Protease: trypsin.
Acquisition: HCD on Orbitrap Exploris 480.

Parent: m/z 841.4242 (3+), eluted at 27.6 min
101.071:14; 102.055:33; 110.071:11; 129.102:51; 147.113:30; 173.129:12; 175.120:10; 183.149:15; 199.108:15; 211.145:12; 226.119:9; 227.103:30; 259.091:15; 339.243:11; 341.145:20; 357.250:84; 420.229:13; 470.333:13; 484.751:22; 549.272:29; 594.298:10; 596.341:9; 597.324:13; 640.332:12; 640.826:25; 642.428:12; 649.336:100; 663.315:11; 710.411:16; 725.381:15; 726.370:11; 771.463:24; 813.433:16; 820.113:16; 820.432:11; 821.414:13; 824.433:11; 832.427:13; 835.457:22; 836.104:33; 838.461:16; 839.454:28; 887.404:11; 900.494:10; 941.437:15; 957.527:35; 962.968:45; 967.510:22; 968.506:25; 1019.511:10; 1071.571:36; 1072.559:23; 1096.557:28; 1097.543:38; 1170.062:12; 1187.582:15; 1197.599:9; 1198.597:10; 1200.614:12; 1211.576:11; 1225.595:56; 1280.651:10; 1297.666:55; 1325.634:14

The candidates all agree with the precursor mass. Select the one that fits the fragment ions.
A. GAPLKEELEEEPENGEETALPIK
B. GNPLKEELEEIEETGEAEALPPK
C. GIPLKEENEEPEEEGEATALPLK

GAPLKEELEEEPENGEETALPIK, candidate A. Count of matched b and y ions: 17 for A, 1 for B and 4 for C.

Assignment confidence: 99%
Identified fragments: 101.071 a2+, 102.055 imm(E), 129.102 y1-H2O+, 147.113 y1+, 183.149 internal PL-CO, 199.108 internal EP-CO, 211.145 internal PL, 226.119 b3+, 227.103 internal EP, 259.091 internal EE, 341.145 internal PEN, 357.250 y3+, 470.333 y4+, 596.341 b6+, 597.324 internal PLKEE, 640.332 y12-H2O++, 640.826 y12-NH3++, 649.336 y12++, 710.411 internal PLKEEL, 725.381 b7+, 771.463 y7+, 838.461 b8+, 957.527 y9+, 967.510 b9+, 968.506 b9+ 13C, 1071.571 y10+, 1096.557 b10+, 1197.599 y21++, 1200.614 y11+, 1225.595 b11+, 1297.666 y12+